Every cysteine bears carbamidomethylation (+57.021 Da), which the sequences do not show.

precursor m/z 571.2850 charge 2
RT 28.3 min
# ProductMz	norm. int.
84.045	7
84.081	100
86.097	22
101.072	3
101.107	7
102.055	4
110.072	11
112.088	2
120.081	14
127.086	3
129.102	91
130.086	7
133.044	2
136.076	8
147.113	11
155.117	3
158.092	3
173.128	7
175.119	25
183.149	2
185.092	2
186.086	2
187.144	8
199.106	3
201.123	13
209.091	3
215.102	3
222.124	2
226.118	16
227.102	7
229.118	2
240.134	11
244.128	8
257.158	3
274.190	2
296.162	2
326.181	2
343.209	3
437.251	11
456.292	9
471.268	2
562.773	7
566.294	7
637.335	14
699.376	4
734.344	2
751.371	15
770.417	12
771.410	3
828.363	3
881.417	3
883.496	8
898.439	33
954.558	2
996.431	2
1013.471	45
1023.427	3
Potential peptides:
- KDFNAEYVR: 0.99
Calculated monoisotopic mass: 1140.5564 Da; Precursor error: -0.8 ppm; Order taken from the database: none
Fragment annotation:
Imm-E-H2O	84.045
Imm-K-NH3	84.081
a1+	101.107
Imm-E	102.055
Imm-R-NH3	112.088
Imm-F	120.081
Imm-Y	136.076
y1-NH3+	158.092
y1+	175.119
b2-H2O+	226.118
b2-NH3+	227.102
b2+	244.128
y2-NH3+	257.158
y2+	274.190
y3+	437.251
p-NH3++	562.773
y4+	566.294
y5+	637.335
y6-NH3+	734.344
y6+	751.371
y7-NH3+	881.417
y7+	898.439
y8-NH3+	996.431
y8+	1013.471

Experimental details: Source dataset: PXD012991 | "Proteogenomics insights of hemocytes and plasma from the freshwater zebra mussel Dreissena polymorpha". Biological source: Dreissena polymorpha. Protease for the digest: trypsin. Acquired on Q Exactive.